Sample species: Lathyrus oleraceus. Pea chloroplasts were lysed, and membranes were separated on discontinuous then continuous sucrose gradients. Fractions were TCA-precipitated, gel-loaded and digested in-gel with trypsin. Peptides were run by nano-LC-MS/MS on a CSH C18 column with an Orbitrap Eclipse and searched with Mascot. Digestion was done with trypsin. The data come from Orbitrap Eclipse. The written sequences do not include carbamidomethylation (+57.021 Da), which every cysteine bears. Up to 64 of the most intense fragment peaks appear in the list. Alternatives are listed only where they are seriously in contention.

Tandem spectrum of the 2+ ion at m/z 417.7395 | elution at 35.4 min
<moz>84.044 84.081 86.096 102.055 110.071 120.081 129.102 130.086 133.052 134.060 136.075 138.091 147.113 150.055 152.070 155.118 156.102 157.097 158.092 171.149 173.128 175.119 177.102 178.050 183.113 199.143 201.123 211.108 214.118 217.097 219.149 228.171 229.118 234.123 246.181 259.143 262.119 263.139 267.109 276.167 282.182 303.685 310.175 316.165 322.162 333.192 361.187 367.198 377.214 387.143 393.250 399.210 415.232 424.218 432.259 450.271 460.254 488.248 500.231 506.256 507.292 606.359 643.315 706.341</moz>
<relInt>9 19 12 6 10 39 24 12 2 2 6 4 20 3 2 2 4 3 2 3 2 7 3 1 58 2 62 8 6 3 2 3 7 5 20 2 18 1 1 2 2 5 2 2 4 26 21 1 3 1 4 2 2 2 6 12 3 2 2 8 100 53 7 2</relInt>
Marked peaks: {"147.113": "y_1 +K", "246.181": "y_2 +V", "393.250": "y_3 +F", "450.271": "y_4 +G", "507.292": "y_5 +G", "606.359": "y_6 +V", "303.685": "y_6^2+", "229.118": "b_2 +EV", "129.102": "y_1-H2O", "130.086": "y_1-NH3", "228.171": "y_2-H2O", "432.259": "y_4-H2O", "211.108": "b_2-H2O", "310.175": "b_3-H2O", "367.198": "b_4-H2O", "424.218": "b_5-H2O", "102.055": "a_1", "201.123": "a_2", "157.097": "int VG", "171.149": "int VV-CO", "199.143": "int VV", "214.118": "int VGG", "262.119": "int GGF", "361.187": "int VGGF", "84.044": "imm E-H2O", "84.081": "imm K-NH3", "120.081": "imm F"}
Ranking: {"EVVGGFVK": "99%"}
Mods: none; Chemical formula: C39H63N9O11; Theoretical neutral mass: 833.4647 Da; Explained intensity: 70%